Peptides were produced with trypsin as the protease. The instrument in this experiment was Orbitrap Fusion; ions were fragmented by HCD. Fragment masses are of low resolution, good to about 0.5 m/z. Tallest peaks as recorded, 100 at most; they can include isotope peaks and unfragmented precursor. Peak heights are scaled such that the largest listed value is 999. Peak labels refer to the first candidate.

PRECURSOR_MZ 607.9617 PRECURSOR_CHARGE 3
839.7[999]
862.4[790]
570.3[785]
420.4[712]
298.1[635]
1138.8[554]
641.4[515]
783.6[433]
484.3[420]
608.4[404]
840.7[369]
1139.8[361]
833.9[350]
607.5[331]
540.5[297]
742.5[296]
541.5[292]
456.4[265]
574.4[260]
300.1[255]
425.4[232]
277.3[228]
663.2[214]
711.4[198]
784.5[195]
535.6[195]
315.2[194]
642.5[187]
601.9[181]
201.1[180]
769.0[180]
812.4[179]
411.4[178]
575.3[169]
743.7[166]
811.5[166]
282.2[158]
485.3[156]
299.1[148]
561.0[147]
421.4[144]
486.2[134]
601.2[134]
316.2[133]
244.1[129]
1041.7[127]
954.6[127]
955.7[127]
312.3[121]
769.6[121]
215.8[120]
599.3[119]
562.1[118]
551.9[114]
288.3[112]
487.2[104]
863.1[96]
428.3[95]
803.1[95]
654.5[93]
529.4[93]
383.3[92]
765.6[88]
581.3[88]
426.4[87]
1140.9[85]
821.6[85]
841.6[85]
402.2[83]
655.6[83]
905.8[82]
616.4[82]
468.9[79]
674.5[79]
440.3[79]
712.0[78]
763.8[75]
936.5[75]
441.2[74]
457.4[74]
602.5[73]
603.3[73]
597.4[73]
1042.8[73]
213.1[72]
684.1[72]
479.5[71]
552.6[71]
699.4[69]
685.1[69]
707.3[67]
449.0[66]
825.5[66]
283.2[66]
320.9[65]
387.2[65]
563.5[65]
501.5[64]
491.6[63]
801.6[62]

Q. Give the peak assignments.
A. 312.3 y2, 425.4 y3, 540.5 y4, 641.4 y5, 742.5 y6, 839.7 y7, 420.4 y7++, 954.6 y8, 1041.7 y9, 1138.8 y10, 570.3 y10++, 663.2 y11++, 811.5 y14++, 699.4 b13++, 468.9 y8-H2O++, 426.4 y3 iso1, 642.5 y5 iso1, 743.7 y6 iso1, 840.7 y7 iso1, 1042.8 y9 iso1, 1139.8 y10 iso1

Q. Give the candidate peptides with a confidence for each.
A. SLPAEWPSDPTTDIHR, almost certain

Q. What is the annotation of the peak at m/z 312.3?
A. The signal at m/z 312.3 corresponds to y2, namely the last 2 residues (HR), charge 1+.

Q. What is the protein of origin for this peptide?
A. T10O22.24 (Q9LM23), residues 664 to 679 (shared; other genes: 5).